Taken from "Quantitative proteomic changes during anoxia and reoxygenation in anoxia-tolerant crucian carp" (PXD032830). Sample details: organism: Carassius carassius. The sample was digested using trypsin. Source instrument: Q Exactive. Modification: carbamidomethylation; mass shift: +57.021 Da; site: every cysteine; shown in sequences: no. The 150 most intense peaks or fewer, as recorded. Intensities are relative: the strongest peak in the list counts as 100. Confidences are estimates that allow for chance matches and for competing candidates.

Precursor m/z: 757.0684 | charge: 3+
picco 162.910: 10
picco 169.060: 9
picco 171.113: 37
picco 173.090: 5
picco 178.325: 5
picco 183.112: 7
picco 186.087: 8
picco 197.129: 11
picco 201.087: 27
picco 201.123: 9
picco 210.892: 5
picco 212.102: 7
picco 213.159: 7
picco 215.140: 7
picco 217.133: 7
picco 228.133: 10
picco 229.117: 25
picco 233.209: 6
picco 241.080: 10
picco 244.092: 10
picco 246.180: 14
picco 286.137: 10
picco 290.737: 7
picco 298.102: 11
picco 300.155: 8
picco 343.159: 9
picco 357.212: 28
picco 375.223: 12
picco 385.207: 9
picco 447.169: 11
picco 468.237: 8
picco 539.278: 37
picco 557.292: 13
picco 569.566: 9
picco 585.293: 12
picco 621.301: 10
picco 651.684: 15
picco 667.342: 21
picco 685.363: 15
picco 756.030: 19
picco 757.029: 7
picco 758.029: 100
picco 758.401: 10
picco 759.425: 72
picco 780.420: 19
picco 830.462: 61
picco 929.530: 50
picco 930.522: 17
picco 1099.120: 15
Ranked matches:
1. EGEKLQINAEEVVAGDLVEVK, high, 90%
Monoisotopic mass: 2268.1849 Da
Precursor mass error: -0.7 ppm
Intensity explained: 61%
Observed mass: 2268.183 Da
Peak identities: 169.060 = b(2)-18, 171.113 = internal-VA, 173.090 = internal-AE-28, 186.087 = internal-NA, 201.087 = internal-AE, 201.123 = internal-EV-28, 213.159 = internal-LV, 228.133 = internal-IN, 229.117 = internal-EV, 244.092 = internal-AGD, 246.180 = y(2), 286.137 = internal-GDL, 298.102 = b(3)-18, 343.159 = internal-VAGD, 357.212 = y(3)-18, 375.223 = y(3), 385.207 = internal-GDLV, 539.278 = b(5)-18, 557.292 = b(5), 621.301 = b(11)(2+), 667.342 = b(6)-18, 759.425 = y(7), 780.420 = b(7)-18, 830.462 = y(8), 929.530 = y(9)